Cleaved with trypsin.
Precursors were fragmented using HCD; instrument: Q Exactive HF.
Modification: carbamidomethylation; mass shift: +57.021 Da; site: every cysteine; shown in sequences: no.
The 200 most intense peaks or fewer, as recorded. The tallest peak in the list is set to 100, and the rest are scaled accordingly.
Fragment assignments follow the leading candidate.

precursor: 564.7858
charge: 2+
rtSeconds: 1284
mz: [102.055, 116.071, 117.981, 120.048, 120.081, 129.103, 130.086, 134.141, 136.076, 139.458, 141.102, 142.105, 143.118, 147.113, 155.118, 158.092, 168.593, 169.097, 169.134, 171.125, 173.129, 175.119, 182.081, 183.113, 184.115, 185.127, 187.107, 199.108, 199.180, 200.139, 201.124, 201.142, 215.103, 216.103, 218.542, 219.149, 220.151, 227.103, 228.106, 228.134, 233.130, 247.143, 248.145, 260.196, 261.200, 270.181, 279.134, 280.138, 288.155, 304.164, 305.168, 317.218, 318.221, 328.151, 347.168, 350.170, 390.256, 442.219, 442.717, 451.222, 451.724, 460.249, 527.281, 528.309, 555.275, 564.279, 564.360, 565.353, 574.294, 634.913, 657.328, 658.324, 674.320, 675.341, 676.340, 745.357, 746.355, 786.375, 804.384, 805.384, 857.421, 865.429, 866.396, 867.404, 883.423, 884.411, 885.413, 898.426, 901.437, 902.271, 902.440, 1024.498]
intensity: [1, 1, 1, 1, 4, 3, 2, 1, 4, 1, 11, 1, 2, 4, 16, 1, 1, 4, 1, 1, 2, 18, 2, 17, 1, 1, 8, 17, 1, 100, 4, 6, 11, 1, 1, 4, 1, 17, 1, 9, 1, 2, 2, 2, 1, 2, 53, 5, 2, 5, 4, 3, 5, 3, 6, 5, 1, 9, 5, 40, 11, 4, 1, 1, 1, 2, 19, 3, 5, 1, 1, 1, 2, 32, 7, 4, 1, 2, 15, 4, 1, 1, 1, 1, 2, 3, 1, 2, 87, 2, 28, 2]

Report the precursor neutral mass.
The value is 1127.557 Da, the product of (m/z − 1.00728) and 2.

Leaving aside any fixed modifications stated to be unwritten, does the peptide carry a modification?
The answer is no.

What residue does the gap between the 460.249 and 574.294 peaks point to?
It works out to 114.045, which fits asparagine (N) (residue mass 114.043).

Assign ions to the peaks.
175.119	y1 +R
347.168	y3 +GD
460.249	y4 +I
574.294	y5 +N
675.341	y6 +T
804.384	y7 +E
901.437	y8 +P
451.222	y8++
228.134	b2 +NI
555.275	b5 +PET
158.092	y1-NH3
279.134	y5-NH3++
657.328	y6-H2O
786.375	y7-H2O
883.423	y8-H2O
884.411	y8-NH3
442.219	y8-H2O++
200.139	a2
527.281	a5
199.108	internal PE-CO
227.103	internal PE
328.151	internal PET
102.055	immonium E
201.142	a2 13C
228.106	internal PE 13C
442.717	y8-H2O++ 13C
451.724	y8++ 13C
676.340	y6 13C
805.384	y7 13C
885.413	y8-NH3 13C
902.440	y8 13C

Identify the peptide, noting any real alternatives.
* NIPETNIGDR (high, 99%)